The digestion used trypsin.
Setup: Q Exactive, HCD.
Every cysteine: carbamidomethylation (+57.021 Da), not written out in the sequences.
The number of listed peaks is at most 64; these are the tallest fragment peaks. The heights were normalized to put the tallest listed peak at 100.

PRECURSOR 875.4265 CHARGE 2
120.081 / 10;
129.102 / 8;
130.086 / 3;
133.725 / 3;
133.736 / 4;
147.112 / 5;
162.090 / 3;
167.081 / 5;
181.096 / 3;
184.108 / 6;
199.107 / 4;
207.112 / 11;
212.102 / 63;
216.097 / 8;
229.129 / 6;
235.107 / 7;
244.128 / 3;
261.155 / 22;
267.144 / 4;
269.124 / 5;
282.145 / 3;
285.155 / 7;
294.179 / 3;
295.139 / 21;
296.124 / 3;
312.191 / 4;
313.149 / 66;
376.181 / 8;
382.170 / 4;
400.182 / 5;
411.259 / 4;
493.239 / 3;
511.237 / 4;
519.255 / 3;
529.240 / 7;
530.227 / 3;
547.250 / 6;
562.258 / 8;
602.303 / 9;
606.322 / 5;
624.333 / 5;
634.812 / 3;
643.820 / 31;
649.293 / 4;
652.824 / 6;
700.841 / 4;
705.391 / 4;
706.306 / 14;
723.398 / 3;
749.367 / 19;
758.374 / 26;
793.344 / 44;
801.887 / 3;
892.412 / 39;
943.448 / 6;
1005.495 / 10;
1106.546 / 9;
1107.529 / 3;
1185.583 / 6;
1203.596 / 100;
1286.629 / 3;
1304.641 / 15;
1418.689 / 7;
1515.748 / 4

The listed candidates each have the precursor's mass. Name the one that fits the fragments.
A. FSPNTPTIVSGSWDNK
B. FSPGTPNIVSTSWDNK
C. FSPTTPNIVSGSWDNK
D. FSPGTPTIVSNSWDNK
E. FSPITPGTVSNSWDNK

A.

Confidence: 99%
Assignments:
1203.596 → y11
313.149 → internal PNT
212.102 → internal PN
793.344 → y7
892.412 → y8
643.820 → y12-H2O^2+
758.374 → y14^2+
261.155 → y2
295.139 → internal PNT-H2O
749.367 → y14-H2O^2+
1304.641 → y12
706.306 → y6
207.112 → a2
1005.495 → y9
120.081 → immonium F
1106.546 → y10
602.303 → y11^2+
129.102 → y1-H2O
562.258 → y4
376.181 → y3
216.097 → internal NT
529.240 → b5-H2O
1418.689 → y13
235.107 → b2
184.108 → internal PN-CO
1185.583 → y11-H2O
652.824 → y12^2+
547.250 → b5
400.182 → internal SPNT
147.112 → y1
624.333 → internal PNTPTI
700.841 → y13-H2O^2+
411.259 → internal PTIV
1515.748 → y14
649.293 → y5
312.191 → internal PTI
199.107 → internal TP
244.128 → y2-NH3
181.096 → internal TP-H2O
519.255 → a5
530.227 → b5-NH3
294.179 → internal PTI-H2O
130.086 → y1-NH3
801.887 → y15^2+
1286.629 → y12-H2O